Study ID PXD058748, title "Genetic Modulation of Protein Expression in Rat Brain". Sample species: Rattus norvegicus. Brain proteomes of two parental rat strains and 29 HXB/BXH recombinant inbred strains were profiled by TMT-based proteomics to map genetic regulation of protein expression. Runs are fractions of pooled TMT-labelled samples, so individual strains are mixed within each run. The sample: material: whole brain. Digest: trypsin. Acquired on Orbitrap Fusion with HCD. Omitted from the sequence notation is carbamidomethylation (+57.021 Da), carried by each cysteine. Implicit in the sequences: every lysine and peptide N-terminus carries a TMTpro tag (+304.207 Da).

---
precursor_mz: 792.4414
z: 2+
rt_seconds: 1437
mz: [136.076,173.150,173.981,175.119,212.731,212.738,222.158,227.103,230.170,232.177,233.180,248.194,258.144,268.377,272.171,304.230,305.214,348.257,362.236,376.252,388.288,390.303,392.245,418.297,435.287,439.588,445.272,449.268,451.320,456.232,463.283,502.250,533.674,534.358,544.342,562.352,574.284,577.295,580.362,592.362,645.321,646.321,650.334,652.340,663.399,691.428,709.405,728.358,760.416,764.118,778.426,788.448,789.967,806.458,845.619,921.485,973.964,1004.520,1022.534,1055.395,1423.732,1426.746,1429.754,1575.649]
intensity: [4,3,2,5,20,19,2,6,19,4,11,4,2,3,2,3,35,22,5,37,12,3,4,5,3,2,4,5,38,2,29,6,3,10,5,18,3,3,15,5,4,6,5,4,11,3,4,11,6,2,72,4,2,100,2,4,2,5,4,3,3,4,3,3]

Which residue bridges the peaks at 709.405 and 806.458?
The gap comes to 97.053. The residue that fits is proline (P), residue mass 97.053.

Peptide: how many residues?
A total of 9 residues.

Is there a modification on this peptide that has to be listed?
The answer is no.

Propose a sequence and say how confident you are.
ASVTDPEEK
Certainty: 99%
Also possible: nothing close

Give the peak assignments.
451.320 (y(1) +K), 580.362 (y(2) +E), 709.405 (y(3) +E), 806.458 (y(4) +P), 921.485 (y(5) +D), 1022.534 (y(6) +T), 376.252 (b(1) +A), 463.283 (b(2) +S), 562.352 (b(3) +V), 663.399 (b(4) +T), 778.426 (b(5) +D), 1004.520 (b(7) +PE), 788.448 (y(4)-H2O), 445.272 (b(2)-H2O), 544.342 (b(3)-H2O), 760.416 (b(5)-H2O), 348.257 (a(1)), 435.287 (a(2)), 534.358 (a(3)), 227.103 (int PE), 305.214 (cleaved tag)

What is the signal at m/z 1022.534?
The signal at m/z 1022.534 is annotated y(6): the last 6 residues (TDPEEK), charge 1+.

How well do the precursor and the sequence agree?
Calculated m/z 792.4423 implies an error of -1.1 ppm.

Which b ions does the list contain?
b1, b2, b3, b4, b5 and b7.

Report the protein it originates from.
Sister chromatid cohesion protein PDS5 homolog B (Pds5b, Q6TRW4), residues 1220 to 1228.